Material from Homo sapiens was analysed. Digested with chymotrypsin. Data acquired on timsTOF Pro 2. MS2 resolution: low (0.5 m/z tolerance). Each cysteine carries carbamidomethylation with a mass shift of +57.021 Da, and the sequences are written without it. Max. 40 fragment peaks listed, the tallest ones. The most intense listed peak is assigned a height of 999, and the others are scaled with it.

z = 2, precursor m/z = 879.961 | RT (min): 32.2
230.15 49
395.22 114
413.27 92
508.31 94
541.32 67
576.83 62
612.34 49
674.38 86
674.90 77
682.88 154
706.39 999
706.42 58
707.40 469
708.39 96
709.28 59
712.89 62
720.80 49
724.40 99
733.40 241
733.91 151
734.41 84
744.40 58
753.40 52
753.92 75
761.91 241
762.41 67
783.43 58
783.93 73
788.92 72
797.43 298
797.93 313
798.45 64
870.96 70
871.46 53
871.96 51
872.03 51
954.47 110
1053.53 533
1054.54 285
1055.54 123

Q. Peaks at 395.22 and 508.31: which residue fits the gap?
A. Subtraction gives 113.09, which matches the residue mass of leucine or isoleucine (L/I) (113.08).

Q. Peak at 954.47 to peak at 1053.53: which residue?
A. Subtraction gives 99.06, which matches the residue mass of valine (V) (99.07).

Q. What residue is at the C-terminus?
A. F = phenylalanine.

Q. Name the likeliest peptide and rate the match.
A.
#1 NGANVRQVDVPTLTGAF	almost certain, 99%

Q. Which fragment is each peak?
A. 395.22 -> y4 | 508.31 -> y5 | 706.39 -> y7 | 612.34 -> b6 | 954.47 -> b9 | 1053.53 -> b10 | 682.88 -> b13(2+) | 733.40 -> b14(2+) | 761.91 -> b15(2+) | 797.43 -> b16(2+) | 870.96 -> precursor-H2O(2+) | 1054.54 -> b10 iso1

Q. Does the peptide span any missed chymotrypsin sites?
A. The peptide has 1, after L13.

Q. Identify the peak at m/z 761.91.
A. Assignment for m/z 761.91: b15(2+), i.e. the first 15 residues (NGANVRQVDVPTLTG), charge 2+.

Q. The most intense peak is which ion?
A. The peak at m/z 706.39 is the ion y7, which here means the last 7 residues (PTLTGAF), charge 1+.

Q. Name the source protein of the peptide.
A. ATP synthase F(1) complex subunit delta, mitochondrial (ATP5F1D, P30049), residues 51 to 67.